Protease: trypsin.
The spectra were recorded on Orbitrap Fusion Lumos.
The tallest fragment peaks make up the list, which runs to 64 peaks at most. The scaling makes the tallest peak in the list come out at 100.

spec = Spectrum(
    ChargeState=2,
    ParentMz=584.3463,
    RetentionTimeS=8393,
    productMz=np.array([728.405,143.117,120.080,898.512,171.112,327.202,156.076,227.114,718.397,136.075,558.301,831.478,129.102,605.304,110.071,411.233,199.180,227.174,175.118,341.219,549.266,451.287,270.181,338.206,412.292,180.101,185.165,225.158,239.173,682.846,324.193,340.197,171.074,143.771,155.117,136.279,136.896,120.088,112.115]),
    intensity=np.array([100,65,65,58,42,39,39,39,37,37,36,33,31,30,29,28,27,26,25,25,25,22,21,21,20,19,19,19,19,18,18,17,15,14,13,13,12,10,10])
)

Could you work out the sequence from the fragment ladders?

With a charge of 2+, the precursor at m/z 584.3463 amounts to 1166.678 Da as a neutral molecule.

The y series is read from the C-terminus and starts from water plus a proton (19.018):
y1 156.076: +137.058 = H
y2 227.114: +71.038 = A
y3 340.197: +113.083 = L/I
y4 411.233: +71.036 = A
y5 558.301: +147.068 = F
y7 728.405: +170.104 = tentatively A + V, or G + L/I, order unknown
y9 898.512: +170.107 = tentatively A + V, or G + L/I, order unknown
Interval from the last y ion to the full peptide (MH+): 269.17 = tentatively L/I + R, order unknown

b-ion ladder, read starting at the N-terminus, from a single proton (1.007):
b2 171.112: +170.105 = tentatively A + V, or G + L/I, order unknown
b3 270.181: +99.069 = V
b4 327.202: +57.021 = G

Between the cleavages of b 327.202 and y 728.405, by the precursor mass: 113.09 = L/I

Sequence with mass gaps: (170.105 Da)VGL(170.104 Da)FALAH. Any L could be I.

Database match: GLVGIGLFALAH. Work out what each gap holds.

The gap of 170.105 is GL, calculated 170.106.
The gap of 170.104 is GL, calculated 170.106.
The whole peptide comes to 1166.681 Da, against 1166.678 measured.

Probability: 0.99
Peak labels: imm(H) = 110.071; imm(F) = 120.080; a2 = 143.117; y1 = 156.076; b2 = 171.112; y2 = 227.114; b3 = 270.181; b4 = 327.202; y3 = 340.197; internal-GIGL = 341.219; y4 = 411.233; y5 = 558.301; y7 = 728.405; y9 = 898.512